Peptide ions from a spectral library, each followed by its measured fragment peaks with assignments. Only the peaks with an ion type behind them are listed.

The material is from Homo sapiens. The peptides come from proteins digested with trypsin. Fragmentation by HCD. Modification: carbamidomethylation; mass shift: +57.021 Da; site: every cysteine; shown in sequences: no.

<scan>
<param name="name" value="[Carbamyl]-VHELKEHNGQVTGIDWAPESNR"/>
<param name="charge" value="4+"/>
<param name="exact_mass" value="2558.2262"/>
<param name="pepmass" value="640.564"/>
<MZ>199.11 201.12 227.10 267.11 274.12 280.14 286.14 301.65 302.11 314.13 337.17 359.17 376.19 387.19 409.18 487.22 488.21 505.24 522.27 544.27 584.28 585.26 602.29 608.30 614.30 649.32 657.83 673.32 699.35 699.85 708.36 727.86 728.36 728.86 736.86 779.40 793.40 842.40 850.92 859.40 916.46 974.44</MZ>
<I>78 14 65 42 19 123 15 372 43 14 13 18 205 43 104 31 17 176 44 15 36 64 999 57 36 18 56 121 16 34 52 31 40 44 80 16 16 54 94 70 14 17</I>
<ion>"internal-PE-CO" "internal-VT" "internal-PE" "internal-HE" "internal-DW-CO" "b2" "internal-GID" "y5²⁺" "internal-DW" "internal-PES" "y6²⁺" "y3-NH3" "y3" "internal-TGID" "b3" "y4-H2O" "y4-NH3" "y4" "b4" "b9²⁺" "y5-H2O" "y5-NH3" "y5" "b10²⁺" "y11-H2O²⁺" "b11-NH3²⁺" "b11²⁺" "y6" "b12-H2O²⁺" "b12-NH3²⁺" "b12²⁺" "b13-H2O²⁺" "b13-NH3²⁺" "b13-NH3²⁺+i" "b13²⁺" "b6" "b14²⁺" "b15-NH3²⁺" "b15²⁺" "y7" "b7" "y8"</ion>
</scan>
ID confidence: 99%